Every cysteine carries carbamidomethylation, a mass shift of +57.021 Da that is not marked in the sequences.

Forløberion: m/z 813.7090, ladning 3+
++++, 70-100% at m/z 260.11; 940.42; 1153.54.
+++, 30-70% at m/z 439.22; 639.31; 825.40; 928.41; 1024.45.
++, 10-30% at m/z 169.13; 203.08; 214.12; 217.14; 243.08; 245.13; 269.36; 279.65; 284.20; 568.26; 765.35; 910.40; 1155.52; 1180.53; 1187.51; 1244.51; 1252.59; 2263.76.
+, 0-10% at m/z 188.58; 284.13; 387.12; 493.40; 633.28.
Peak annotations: y(3) +YEK 439.22, y(4) +E 568.26, y(5) +A 639.31, y(7) +SV 825.40, y(8) +D 940.42, y(10) +NV 1153.54, y(11) +V 1252.59, y(13)++ +NY 765.35, b(2) +MQ 260.11, b(8) 910.40, b(9) +N 1024.45, b(10) +Y 1187.51, b(2)-NH3 243.08, VN internal 214.12
Peptide call: MQPDHSITNYVNVDSVAEYEK - 99%
Mods: none | Theoretical neutral mass: 2438.1060 Da | Error: -0.3 ppm | Intensity explained: 68% | Backbone bonds with an ion: 10 of 20 | Organism: Nitrososphaera viennensis | Observed mass: 2438.105 Da

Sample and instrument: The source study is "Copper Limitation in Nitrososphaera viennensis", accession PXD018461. Sample source (organism): Nitrososphaera viennensis EN76. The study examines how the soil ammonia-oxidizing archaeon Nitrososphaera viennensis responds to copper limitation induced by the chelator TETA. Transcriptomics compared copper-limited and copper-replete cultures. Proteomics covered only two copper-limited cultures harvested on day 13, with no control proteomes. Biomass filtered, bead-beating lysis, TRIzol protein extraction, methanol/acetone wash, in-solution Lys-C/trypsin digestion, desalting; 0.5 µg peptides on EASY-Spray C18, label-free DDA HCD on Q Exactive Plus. Experimental condition: strain: EN76; material: cells; treatment: copper limitation (TETA chelator); time: 13 days; extract: TRIzol protein extract. The digestion used trypsin. Which instrument? Q Exactive Plus. These are deconvoluted peaks, so an ion of higher charge, the precursor included, can appear at its 1+ m/z.